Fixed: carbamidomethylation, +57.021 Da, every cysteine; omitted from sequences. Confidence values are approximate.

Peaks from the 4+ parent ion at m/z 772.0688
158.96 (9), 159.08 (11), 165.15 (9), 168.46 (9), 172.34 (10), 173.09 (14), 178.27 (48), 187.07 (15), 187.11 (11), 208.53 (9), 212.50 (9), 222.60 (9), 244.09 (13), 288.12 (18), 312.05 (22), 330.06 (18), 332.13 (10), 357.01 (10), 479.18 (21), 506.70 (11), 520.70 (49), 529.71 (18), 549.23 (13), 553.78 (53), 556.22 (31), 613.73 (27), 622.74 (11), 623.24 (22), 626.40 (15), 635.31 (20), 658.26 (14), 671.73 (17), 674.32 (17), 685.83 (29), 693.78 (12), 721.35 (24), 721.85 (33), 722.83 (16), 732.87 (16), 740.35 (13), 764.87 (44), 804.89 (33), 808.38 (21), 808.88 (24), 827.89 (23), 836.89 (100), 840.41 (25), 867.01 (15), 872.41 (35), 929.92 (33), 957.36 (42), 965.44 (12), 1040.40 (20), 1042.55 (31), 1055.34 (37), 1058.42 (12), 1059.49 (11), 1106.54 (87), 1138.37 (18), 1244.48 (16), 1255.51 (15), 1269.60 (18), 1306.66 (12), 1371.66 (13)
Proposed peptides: no peptide assigned
Measured neutral mass: 3084.246 Da

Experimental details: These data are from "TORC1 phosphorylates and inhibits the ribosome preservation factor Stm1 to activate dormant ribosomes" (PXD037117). Species listed for the study: Saccharomyces cerevisiae and Homo sapiens. Run on Orbitrap Fusion Lumos.